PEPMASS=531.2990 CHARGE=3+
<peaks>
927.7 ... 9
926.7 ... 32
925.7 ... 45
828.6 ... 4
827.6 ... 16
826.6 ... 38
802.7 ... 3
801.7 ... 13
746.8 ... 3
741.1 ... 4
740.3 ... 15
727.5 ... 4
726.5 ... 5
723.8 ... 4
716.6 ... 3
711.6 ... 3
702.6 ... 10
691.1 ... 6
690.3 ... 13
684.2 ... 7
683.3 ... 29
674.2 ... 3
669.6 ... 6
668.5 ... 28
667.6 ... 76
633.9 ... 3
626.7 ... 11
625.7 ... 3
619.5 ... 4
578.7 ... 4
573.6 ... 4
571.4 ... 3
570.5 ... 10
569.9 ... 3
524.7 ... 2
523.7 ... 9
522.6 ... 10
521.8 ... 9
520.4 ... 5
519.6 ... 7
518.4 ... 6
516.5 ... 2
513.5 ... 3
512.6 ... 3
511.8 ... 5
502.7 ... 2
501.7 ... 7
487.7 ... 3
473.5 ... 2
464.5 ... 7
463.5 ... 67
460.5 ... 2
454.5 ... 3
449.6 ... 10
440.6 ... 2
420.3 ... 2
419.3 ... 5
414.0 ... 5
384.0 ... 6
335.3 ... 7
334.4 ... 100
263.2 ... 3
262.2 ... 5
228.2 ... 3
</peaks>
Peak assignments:
mz,ion
570.5,y6
667.6,y7
334.4,y7²⁺
384.0,y8²⁺
711.6,b6
826.6,b7
414.0,b7²⁺
925.7,b8
463.5,b8²⁺
571.4,y6 iso1
668.5,y7 iso1
827.6,b7 iso1
926.7,b8 iso1
Ranking:
#1 VHLFDVDVPGGPVLK (very likely)
PTMs: none; Formula: C75H118N18O20; Precursor mass error: -1.1 ppm; Explained intensity: 59%; Source protein: CN hydrolase domain-containing protein (SELMODRAFT_145760, D8RDK3); Protein's organism: Selaginella moellendorffii; Order not fixed by the main ion series: V1-V6, G10-K15

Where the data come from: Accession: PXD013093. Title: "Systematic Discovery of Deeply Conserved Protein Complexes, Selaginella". Organism(s): Selaginella moellendorffii. The sample: run type: fraction series; material: green tissue; extract: native protein extract, size exclusion chromatography; fraction: SEC fraction 26. For digestion, trypsin was used. Tandem mass spectra were obtained on Orbitrap Fusion Lumos. MS2 resolution: low (0.5 m/z tolerance).